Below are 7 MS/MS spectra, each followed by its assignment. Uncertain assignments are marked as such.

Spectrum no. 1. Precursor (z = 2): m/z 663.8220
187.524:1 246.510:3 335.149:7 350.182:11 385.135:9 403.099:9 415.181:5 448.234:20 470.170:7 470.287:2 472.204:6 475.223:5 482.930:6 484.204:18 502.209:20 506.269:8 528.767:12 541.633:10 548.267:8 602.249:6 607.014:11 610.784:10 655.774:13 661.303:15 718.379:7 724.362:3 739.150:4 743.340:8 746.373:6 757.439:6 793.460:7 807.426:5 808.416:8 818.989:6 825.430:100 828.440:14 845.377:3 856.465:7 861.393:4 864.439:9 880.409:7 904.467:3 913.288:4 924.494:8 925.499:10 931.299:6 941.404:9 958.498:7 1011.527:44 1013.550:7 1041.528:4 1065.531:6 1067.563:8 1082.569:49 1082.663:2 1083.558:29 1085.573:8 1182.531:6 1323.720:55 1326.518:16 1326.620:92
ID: DEASVYK(+86.04)IC(+57.02)R, probability 0.90
Modifications: hydroxyisobutyrylation on K7 and carbamidomethylation on C9
Protein match: Protein O-GlcNAcase (Oga, Q9EQQ9)
Order taken from the database: D1-E2, Y6-K7, C9-R10
Annotated peaks:
335.149: y2
385.135: b4-H2O
448.234: y3
484.204: b5-H2O
502.209: b5
506.269: y7++
825.430: y5
861.393: b7-H2O
924.494: y6
1011.527: y7
1065.531: y8-NH3
1082.569: y8

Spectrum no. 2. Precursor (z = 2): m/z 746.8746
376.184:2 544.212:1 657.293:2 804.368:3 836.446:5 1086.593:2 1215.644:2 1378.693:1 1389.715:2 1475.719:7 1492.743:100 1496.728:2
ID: NYEHLFK(+86.04)VNDK, probability 0.40; alternatively other, probability 0.60
Annotated peaks:
376.184: y3
544.212: b4
657.293: b5
804.368: b6
836.446: y6
1086.593: y8
1215.644: y9
1378.693: y10
1492.743: p

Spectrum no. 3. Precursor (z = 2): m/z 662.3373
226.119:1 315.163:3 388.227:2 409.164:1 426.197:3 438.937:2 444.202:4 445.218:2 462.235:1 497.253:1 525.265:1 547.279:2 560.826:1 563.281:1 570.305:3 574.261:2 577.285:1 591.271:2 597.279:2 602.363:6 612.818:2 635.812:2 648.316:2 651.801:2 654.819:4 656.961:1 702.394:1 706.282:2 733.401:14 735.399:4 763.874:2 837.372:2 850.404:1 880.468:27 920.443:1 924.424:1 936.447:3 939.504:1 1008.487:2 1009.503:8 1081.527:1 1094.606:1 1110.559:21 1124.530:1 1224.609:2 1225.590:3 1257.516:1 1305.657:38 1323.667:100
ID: VNTEFMK(+86.04)AAAR, probability 0.90
Modifications: hydroxyisobutyrylation on K7
Order taken from the database: A8-R11
Annotated peaks:
315.163: b3
388.227: y4
426.197: b4-H2O
444.202: b4
547.279: y9-NH3++
563.281: a5
574.261: b5-NH3
591.271: b5
602.363: y5
612.818: y10++
733.401: y6
880.468: y7
936.447: b7
1009.503: y8
1110.559: y9
1224.609: y10
1323.667: p

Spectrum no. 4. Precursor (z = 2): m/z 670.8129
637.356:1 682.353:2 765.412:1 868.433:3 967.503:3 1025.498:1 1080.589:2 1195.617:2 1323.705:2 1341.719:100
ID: EWEMQFK(+86.04)EK, probability 0.30; alternatively EWEMQFKEK(+86.04), probability 0.05; alternatively other, probability 0.65
Annotated peaks for the leading candidate:
637.356: y4
765.412: y5
1025.498: y7

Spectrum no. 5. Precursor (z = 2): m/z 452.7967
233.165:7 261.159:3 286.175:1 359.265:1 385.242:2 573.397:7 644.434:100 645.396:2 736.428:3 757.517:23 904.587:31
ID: FIAK(+86.04)VLK, probability 0.90
Modifications: hydroxyisobutyrylation on K4
Protein match: Ras GTPase-activating-like protein IQGAP1 (Iqgap1, Q9JKF1)
Order taken from the database: L6-K7
Annotated peaks:
233.165: a2
261.159: b2
286.175: int AK(+86.04)
359.265: y3
385.242: int AK(+86.04)V
573.397: y4
644.434: y5
645.396: b5
757.517: y6
904.587: p

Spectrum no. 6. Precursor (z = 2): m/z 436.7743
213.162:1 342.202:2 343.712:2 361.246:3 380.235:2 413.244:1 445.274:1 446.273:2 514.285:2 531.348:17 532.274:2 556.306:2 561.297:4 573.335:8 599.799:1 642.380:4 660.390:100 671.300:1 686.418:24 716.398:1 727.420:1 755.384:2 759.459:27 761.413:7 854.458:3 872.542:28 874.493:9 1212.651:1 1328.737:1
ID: IVEAVK(+86.04)K, probability 0.75; alternatively IVEAVKK(+86.04), probability 0.15
Annotated peaks for the leading candidate:
213.162: b2
342.202: b3
361.246: y2
380.235: y6++
413.244: b4
514.285: int EAVK(+86.04)
531.348: y4
642.380: y5-H2O
660.390: y5
759.459: y6
872.542: p

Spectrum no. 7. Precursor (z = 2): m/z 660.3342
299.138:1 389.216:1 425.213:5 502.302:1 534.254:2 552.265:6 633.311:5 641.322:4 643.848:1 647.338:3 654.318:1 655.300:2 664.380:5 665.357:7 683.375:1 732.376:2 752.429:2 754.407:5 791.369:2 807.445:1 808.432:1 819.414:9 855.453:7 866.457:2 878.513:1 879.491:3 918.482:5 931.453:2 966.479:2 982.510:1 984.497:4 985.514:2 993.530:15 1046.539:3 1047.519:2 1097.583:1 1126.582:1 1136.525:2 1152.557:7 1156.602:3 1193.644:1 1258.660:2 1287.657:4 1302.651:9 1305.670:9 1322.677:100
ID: YYNFKK(+86.04)NEK, probability 0.15; alternatively YYNFKKNEK(+86.04), probability 0.15; alternatively YYNFK(+86.04)KNEK, probability 0.10; alternatively other, probability 0.60
Annotated peaks for the leading candidate:
299.138: a2
879.491: y6
993.530: y7
1156.602: y8

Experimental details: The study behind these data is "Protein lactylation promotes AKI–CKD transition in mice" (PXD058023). This one is from Mus musculus. For digestion, trypsin was used. Spectra from timsTOF Pro. Peaks come from MaxQuant's processed lists, in which most multiply charged fragments are given as 1+.